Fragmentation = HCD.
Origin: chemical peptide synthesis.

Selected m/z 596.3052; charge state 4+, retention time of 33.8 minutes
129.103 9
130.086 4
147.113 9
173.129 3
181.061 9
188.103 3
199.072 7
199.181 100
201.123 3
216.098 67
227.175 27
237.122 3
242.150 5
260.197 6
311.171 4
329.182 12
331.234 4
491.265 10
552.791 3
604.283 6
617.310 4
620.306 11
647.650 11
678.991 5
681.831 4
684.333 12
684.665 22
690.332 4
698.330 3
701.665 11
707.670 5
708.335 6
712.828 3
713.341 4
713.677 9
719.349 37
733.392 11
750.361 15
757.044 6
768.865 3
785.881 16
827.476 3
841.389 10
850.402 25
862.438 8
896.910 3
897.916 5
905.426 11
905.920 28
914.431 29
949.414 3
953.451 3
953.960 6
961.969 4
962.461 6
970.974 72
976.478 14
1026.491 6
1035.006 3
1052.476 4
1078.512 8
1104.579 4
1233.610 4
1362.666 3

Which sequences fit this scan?
1) IISQLQEAHEEKNELEC[Carbamidomethyl]ALK	0.99

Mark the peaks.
{"y1": 147.113, "y2": 260.197, "y3": 331.234, "y4": 491.265, "y5": 620.306, "y6": 733.392, "y7": 862.438, "y8": 976.478, "y9": 1104.579, "y9++": 552.791, "y10": 1233.610, "y10++": 617.310, "y11": 1362.666, "y11++": 681.831, "y12++": 750.361, "y13++": 785.881, "y14++": 850.402, "y15++": 914.431, "y16++": 970.974, "y16+++": 647.650, "y17++": 1035.006, "y17+++": 690.332, "y18++": 1078.512, "y18+++": 719.349, "y19+++": 757.044, "b2": 227.175, "b17++": 1026.491, "b17+++": 684.665, "b18+++": 708.335, "y1-H2O": 129.103, "y1-NH3": 130.086, "y14-H2O++": 841.389, "y15-H2O++": 905.426, "y15-NH3++": 905.920, "y16-H2O++": 961.969, "y16-NH3++": 962.461, "a2": 199.181, "int IS-CO": 173.129, "int SQ-CO": 188.103, "int IS": 201.123, "int SQ": 216.098, "int QL": 242.150, "int ISQ-H2O": 311.171, "int ISQ": 329.182}

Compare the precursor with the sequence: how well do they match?
Expected m/z 596.3047; deviation +0.8 ppm.

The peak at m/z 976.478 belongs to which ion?
At m/z 976.478 the ion is y8, which denotes the last 8 residues (NELECALK), charge 1+.

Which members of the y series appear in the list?
y1, y2, y3, y4, y5, y6, y7, y8, y9, y10, y11, y12, y13, y14, y15, y16, y17, y18 and y19.